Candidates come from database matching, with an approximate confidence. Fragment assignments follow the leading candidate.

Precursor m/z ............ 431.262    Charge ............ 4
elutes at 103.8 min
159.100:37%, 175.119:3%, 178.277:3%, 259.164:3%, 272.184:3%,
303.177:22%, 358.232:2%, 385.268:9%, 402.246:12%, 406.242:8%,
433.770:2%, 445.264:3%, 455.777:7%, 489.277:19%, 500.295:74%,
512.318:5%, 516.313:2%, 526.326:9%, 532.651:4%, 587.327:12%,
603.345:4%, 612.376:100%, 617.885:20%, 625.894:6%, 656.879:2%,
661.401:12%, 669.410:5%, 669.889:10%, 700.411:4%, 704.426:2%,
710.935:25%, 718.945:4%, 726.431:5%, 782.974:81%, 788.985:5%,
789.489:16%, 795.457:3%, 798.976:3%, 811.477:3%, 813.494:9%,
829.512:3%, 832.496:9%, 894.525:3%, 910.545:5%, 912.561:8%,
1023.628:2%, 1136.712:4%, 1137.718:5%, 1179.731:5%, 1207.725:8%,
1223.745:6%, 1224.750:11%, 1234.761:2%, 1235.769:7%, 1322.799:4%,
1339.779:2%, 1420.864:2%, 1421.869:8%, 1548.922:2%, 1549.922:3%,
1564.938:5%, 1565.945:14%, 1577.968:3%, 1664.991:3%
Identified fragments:
175.119: y1
516.313: y4
603.345: y5
829.512: y7
159.100: z1
272.184: z2
385.268: z3
500.295: z4
587.327: z5
700.411: z6
813.494: z7
912.561: z8
1234.761: z11
617.885: z11^2+
661.401: z12^2+
1420.864: z13
710.935: z13^2+
788.985: z14^2+
526.326: z14^3+
303.177: c2
402.246: c3
489.277: c4
811.477: c7
406.242: c7^2+
910.545: c8
455.777: c8^2+
1023.628: c9
512.318: c9^2+
1136.712: c10
1223.745: c11
612.376: c11^2+
669.889: c12^2+
726.431: c13^2+
1564.938: c14
782.974: c14^2+
1235.769: z11+1
1322.799: z12+1
1421.869: z13+1
1577.968: z14+1
1137.718: c10 iso1
Possible identities: {"ERVSKPPVIISDLIR": "99%"}
Share of listed intensity explained: 83% | Bond coverage: 12 of 14 | Taxon: Mus musculus | Measured neutral mass: 1721.019 Da

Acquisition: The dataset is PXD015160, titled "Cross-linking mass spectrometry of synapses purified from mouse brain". Organism(s): Mus musculus. The sample: material: hippocampal synaptosomes; treatment: DSSO cross-linking. Proteins were subjected to digestion with trypsin. Mass spectrometer: LTQ Orbitrap. Fragmentation method: ETD.